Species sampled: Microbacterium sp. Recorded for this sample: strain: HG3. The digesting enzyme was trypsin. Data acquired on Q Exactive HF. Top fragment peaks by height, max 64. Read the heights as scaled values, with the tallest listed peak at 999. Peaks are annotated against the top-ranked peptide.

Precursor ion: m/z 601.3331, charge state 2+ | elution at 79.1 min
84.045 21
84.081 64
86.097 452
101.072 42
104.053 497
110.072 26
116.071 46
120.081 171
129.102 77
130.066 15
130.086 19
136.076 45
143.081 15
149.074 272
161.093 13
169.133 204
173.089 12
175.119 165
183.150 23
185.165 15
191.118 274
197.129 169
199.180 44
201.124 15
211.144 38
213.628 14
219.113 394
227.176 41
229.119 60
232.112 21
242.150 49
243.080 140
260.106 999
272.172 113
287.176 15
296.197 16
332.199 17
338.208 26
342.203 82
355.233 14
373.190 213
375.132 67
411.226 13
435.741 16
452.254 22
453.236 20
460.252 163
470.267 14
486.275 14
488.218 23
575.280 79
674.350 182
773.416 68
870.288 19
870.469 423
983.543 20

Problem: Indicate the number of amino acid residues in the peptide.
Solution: Peptide length = 11 residues.

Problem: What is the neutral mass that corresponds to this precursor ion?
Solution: Computed: 1200.652 Da. Method: (m/z − 1.00728) × 2.

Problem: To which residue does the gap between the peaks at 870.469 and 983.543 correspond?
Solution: Difference 113.074, in line with leucine or isoleucine (L/I) (residue mass 113.084).

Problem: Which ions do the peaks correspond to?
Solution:
175.119 y1+
460.252 y4+
575.280 y5+
674.350 y6+
773.416 y7+
870.469 y8+
435.741 y8++
983.543 y9+
219.113 b2+
332.199 b3+
191.118 a2+
296.197 internal-PVV
411.226 internal-PVVD
86.097 imm L/I
120.081 imm F

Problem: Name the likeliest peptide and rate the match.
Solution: AFLPVVDGLDR
Confidence: confident, 99%

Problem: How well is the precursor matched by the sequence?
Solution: A theoretical m/z of 601.3324 puts the error at +1.1 ppm.

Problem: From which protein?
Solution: Protein GrpE (grpE_1, A0A4Y4B639, Microbacterium maritypicum), residues 77 to 87.